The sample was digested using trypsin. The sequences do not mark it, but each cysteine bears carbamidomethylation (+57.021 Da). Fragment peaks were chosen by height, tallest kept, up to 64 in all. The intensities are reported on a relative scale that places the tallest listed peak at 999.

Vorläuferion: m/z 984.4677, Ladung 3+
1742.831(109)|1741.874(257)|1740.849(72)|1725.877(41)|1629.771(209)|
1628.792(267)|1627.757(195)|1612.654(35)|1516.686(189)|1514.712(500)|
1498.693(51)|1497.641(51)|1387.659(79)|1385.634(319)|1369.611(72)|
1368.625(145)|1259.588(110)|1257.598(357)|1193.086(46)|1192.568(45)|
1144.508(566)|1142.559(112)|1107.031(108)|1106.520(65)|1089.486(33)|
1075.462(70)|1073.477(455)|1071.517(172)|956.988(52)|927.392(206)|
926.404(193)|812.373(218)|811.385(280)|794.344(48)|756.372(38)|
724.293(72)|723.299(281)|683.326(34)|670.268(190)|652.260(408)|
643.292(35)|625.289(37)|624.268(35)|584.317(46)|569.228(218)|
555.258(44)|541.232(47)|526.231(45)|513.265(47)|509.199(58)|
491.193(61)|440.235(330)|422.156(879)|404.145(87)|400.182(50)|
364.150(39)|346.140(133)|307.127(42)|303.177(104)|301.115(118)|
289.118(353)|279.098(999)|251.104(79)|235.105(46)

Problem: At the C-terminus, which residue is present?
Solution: Arginine, R.

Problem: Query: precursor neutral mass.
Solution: The neutral mass is 2950.381 Da, from (m/z − 1.00728) × 3.

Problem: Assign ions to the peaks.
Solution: 303.177 is y2; 440.235 is y3; 555.258 is y4; 683.326 is y5; 811.385 is y6; 1073.477 is y8; 1144.508 is y9; 1257.598 is y10; 1385.634 is y11; 1514.712 is y12; 1627.757 is y13; 1740.849 is y14; 307.127 is b2; 422.156 is b3; 569.228 is b4; 670.268 is b5; 926.404 is b9; 1368.625 is y11-NH3; 289.118 is b2-H2O; 404.145 is b3-H2O; 652.260 is b5-H2O; 723.299 is b6-H2O; 794.344 is b7-H2O; 541.232 is a4; 251.104 is int. YD-CO; 279.098 is int. YD; 301.115 is int. AGGD; 346.140 is int. DFT-H2O; 364.150 is int. DFT

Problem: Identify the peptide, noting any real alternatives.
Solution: [Acetyl]-TYDFTAAGGDAVLLEQLAFDQQDHQR (confident)

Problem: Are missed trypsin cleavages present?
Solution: None present.

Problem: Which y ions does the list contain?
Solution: y2, y3, y4, y5, y6, y8, y9, y10, y11, y12, y13 and y14.

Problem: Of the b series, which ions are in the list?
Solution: b2, b3, b4, b5 and b9.